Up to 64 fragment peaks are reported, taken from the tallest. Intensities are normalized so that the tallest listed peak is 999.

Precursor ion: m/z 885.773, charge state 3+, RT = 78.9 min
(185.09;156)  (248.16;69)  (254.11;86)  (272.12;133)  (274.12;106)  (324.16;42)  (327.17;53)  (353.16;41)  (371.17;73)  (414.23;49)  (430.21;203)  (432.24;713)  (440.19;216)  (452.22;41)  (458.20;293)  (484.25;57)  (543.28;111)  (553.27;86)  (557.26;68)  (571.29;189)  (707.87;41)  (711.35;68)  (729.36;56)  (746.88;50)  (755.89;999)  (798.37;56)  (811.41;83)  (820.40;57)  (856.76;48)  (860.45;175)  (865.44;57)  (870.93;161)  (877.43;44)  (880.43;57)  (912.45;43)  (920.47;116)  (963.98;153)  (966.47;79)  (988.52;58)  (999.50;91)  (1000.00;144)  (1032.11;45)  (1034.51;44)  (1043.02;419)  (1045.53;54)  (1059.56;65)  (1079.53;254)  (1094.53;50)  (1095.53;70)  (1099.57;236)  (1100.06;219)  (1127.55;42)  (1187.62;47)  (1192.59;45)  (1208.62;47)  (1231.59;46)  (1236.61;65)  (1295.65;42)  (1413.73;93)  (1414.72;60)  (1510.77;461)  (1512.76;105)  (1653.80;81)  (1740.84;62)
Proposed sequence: SPSWISASVTEPPEQAKDEAIPSTK
Match confidence: 99%
Explained intensity: 79%; Bonds covered: 18 of 24; Protein's organism: Cricetulus griseus; Neutral mass: 2654.297 Da
Labelled peaks:
- y14^2, 755.89
- y4, 432.24
- y14, 1510.77
- y20^2, 1043.02
- b4, 458.20
- y21^2, 1099.57
- b4-H2O, 440.19
- a4, 430.21
- b5, 571.29
- y8, 860.45
- y16^2, 870.93
- b2, 185.09
- y18^2, 963.98
- y19^2 13C, 1000.00
- b3, 272.12
- y17^2, 920.47
- internal SW, 274.12
- y13, 1413.73
- y19^2, 999.50
- b5-H2O, 553.27
- b3-H2O, 254.11
- y15-H2O^2, 811.41
- internal PSW, 371.17
- y2, 248.16
- b7-H2O, 711.35
- y10, 1059.56
- y16, 1740.84
- y9, 988.52
- internal PSWI, 484.25
- y15^2, 820.40
- b8-H2O, 798.37
- b7, 729.36
- y14-H2O^2, 746.88
- y4-H2O, 414.23
- y24^3, 856.76
- y11, 1187.62
- y22^2, 1192.59
- y20-NH3^2, 1034.51
- internal EPP, 324.16
- b11-H2O, 1127.55
- internal PPEQ, 452.22
- internal PSW-H2O, 353.16

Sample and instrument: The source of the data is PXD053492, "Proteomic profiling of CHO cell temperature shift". The sample was taken from Cricetulus griseus. Sample conditions: strain: CHO-K1 (monoclonal antibody producing); material: cells; medium: SFM-II; treatment: 37 °C (no shift). For digestion, trypsin was used. The spectra come from Orbitrap Eclipse, and fragmentation was by HCD.